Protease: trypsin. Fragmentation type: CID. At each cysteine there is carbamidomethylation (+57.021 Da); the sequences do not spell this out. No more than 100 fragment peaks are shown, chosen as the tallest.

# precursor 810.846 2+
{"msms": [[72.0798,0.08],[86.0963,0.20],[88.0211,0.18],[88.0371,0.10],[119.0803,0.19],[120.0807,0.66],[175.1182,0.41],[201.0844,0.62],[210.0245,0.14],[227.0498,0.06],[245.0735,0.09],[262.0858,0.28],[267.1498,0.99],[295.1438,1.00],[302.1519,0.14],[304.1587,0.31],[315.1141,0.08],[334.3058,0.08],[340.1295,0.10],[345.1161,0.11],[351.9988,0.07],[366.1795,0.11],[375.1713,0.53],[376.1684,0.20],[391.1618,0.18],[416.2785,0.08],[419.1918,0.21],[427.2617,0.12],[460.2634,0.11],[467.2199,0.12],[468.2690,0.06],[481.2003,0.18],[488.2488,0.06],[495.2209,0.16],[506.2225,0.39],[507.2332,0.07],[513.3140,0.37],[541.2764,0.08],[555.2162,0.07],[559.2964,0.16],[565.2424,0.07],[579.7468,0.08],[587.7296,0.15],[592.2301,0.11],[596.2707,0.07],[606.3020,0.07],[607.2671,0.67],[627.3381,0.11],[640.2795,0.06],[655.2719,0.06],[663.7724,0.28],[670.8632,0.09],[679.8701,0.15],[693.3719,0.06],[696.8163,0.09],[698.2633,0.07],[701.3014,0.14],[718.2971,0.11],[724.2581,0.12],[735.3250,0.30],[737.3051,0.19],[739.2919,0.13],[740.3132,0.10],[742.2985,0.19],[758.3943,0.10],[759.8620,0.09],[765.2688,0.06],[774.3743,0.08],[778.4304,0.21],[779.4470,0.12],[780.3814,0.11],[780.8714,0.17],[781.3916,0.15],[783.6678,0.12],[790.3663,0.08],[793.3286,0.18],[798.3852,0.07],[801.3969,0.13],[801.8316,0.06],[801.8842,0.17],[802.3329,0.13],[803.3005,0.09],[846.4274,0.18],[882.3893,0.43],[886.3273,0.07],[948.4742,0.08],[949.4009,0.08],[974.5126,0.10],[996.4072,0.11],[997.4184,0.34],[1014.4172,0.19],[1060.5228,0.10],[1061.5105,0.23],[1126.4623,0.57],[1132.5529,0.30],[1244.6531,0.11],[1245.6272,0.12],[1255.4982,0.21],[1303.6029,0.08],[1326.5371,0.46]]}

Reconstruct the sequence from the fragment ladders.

The precursor sits at m/z 810.846 with charge 2+, so the neutral mass is 1619.677 Da.

The y ladder begins at 19.018 (water plus a proton) and is read from the C-terminus:
y1 175.1182: +156.1004 = R
y2 304.1587: +129.0405 = E
y3 419.1918: +115.0331 = D
y4 506.2225: +87.0307 = S
y5 607.2671: +101.0446 = T
y6 735.3250: +128.0579 = Q
y7 882.3893: +147.0643 = F
y8 997.4184: +115.0291 = D
y9 1126.4623: +129.0439 = E
y10 1255.4982: +129.0359 = E
y11 1326.5371: +71.0389 = A
Step from the final y ion to the whole peptide (MH+): 294.15 = perhaps F + F

b ladder, read from the N-terminal end, beginning with a proton (1.007):
b2 295.1438: +294.1365 = perhaps F + F
b3 366.1795: +71.0357 = A
b4 495.2209: +129.0414 = E
b6 739.2919: +244.0710 = a gap, perhaps D + E, or M(+15.99) + P
b8 1014.4172: +275.1253 = a gap, perhaps F + Q, or K + M(+15.99)

Reading, N- to C-terminus: <294.1365>AEEDFQTSDER (unresolved stretches are given as masses).

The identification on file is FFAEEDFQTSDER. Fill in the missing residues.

The gap of 294.1365 is FF, calculated 294.137.
The peptide's calculated mass is 1619.674 Da.

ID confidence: secure
Labelled peaks:
  120.0807 F immonium
  175.1182 y1
  201.0844 internal AE
  245.0735 internal ED
  267.1498 a2
  295.1438 b2
  304.1587 y2
  366.1795 b3
  391.1618 internal DFQ
  419.1918 y3
  495.2209 b4
  506.2225 y4
  555.2162 y9-NH3++
  607.2671 y5
  663.7724 y11++
  718.2971 y6-NH3
  735.3250 y6
  737.3051 y12++
  739.2919 b6
  801.8316 p-H2O++
  802.3329 p-NH3++
  882.3893 y7
  996.4072 b8-H2O
  997.4184 y8
  1014.4172 b8
  1126.4623 y9
  1255.4982 y10
  1326.5371 y11
Likely interfering peptide: TCLIANTSNMPVAAR [z=2] - b2 262.0858, b3 375.1713, b4 488.2488, y5 513.3140, y7 758.3943, b7 774.3743, y10 1060.5228